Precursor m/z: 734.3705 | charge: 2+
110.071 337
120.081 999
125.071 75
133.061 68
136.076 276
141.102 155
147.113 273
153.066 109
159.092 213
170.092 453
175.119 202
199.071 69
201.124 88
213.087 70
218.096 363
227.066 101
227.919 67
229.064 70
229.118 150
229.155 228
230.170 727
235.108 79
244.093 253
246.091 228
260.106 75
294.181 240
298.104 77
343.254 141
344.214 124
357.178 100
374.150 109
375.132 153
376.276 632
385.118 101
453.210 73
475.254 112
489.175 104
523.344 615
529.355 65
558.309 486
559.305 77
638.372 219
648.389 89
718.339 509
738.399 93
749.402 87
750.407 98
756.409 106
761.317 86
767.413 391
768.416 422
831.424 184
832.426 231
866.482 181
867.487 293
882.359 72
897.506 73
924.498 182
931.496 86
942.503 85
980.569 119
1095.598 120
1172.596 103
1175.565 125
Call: NMQDLVEDFK[+229.1629] 99%
Modified residues: a TMT 6/10/11-plex tag on K10
Calculated mass: 1466.7278 Da
Share of listed intensity explained: 39%
Source protein: Keratin, type II cytoskeletal 5 (KRT5, P13647)
Species: Homo sapiens
Residues the ladder does not order: N1-M2
Fragment annotation:
110.071 337 ?
120.081 999 immonium F
125.071 75 ?
133.061 68 ?
136.076 276 ?
141.102 155 ?
147.113 273 ?
153.066 109 ?
159.092 213 ?
170.092 453 ?
175.119 202 ?
199.071 69 ?
201.124 88 ?
213.087 70 ?
218.096 363 a2
227.066 101 ?
227.919 67 ?
229.064 70 b2-NH3
229.118 150 ?
229.155 228 ?
230.170 727 tag ion
235.108 79 ?
244.093 253 ?
246.091 228 b2
260.106 75 ?
294.181 240 ?
298.104 77 ?
343.254 141 ?
344.214 124 ?
357.178 100 internal QDL
374.150 109 b3
375.132 153 internal MQD
376.276 632 y1
385.118 101 ?
453.210 73 ?
475.254 112 ?
489.175 104 b4
523.344 615 y2
529.355 65 ?
558.309 486 ?
559.305 77 ?
638.372 219 y3
648.389 89 ?
718.339 509 ?
738.399 93 ?
749.402 87 y4-H2O
750.407 98 ?
756.409 106 ?
761.317 86 ?
767.413 391 y4
768.416 422 ?
831.424 184 ?
832.426 231 ?
866.482 181 y5
867.487 293 ?
882.359 72 ?
897.506 73 ?
924.498 182 ?
931.496 86 ?
942.503 85 ?
980.569 119 ?
1095.598 120 ?
1172.596 103 ?
1175.565 125 ?

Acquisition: The biological source of the sample is Homo sapiens. The sample: strain: HEK293; material: cell lysate; treatment: anti-myc co-immunoprecipitation (PMP22 bait); extract: anti-myc immunoprecipitate; method: TMT 6-plex, MudPIT LC-MS/MS. The peptides result from digestion with trypsin. Fragmentation used: HCD.